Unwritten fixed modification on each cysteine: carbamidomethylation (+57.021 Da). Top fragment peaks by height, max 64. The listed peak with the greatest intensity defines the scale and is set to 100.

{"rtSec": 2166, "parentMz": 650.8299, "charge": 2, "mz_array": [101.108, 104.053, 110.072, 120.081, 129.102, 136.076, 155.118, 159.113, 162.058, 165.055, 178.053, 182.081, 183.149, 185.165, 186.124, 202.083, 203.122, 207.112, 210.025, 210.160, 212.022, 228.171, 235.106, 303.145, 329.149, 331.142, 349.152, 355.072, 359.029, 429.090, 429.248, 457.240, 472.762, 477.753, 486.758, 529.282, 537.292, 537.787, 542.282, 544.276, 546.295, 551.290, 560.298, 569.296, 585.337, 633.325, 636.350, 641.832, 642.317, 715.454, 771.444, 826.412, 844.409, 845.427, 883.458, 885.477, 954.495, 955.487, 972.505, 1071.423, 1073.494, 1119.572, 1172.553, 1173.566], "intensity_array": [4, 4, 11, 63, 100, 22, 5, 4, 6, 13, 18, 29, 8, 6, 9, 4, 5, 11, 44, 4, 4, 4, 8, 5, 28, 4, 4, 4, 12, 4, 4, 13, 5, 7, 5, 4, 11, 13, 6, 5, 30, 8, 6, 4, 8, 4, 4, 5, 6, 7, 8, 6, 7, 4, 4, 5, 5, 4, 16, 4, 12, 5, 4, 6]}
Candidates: {"KVNDKSVGGSFY": "almost certain"}
Modified residues: none | Molecular formula: C58H89N15O19 | Precursor error: -0.5 ppm | Explained intensity: 45% | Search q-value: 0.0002
Peak assignments:
y1: 182.081
y2: 329.149
y8: 844.409
y10: 1073.494
y11: 1172.553
b2: 228.171
b4: 457.240
b5: 585.337
b7: 771.444
b9: 885.477
b10: 972.505
b10++: 486.758
b11: 1119.572
b11++: 560.298
y8-H2O: 826.412
b2-H2O: 210.160
b10-H2O: 954.495
b10-NH3: 955.487
b10-H2O++: 477.753
b11-H2O++: 551.290
a1: 101.108
a4: 429.248
precursor-H2O++: 641.832
precursor-NH3++: 642.317
int. GGS: 202.083
int. SF-CO: 207.112
int. SF: 235.106
int. GGSF: 349.152
Imm-F: 120.081
Imm-Y: 136.076

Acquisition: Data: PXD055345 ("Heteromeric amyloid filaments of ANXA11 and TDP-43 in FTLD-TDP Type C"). Taxon: Homo sapiens. Experimental condition: material: prefrontal cortex, sarkosyl-insoluble filament extract; clinical group: FTLD-TDP type C; extract: sarkosyl-insoluble, chymotrypsin digest; fraction: 2. Enzyme used for proteolysis: chymotrypsin. Fragmentation was carried out by HCD, with Q Exactive Plus as the instrument.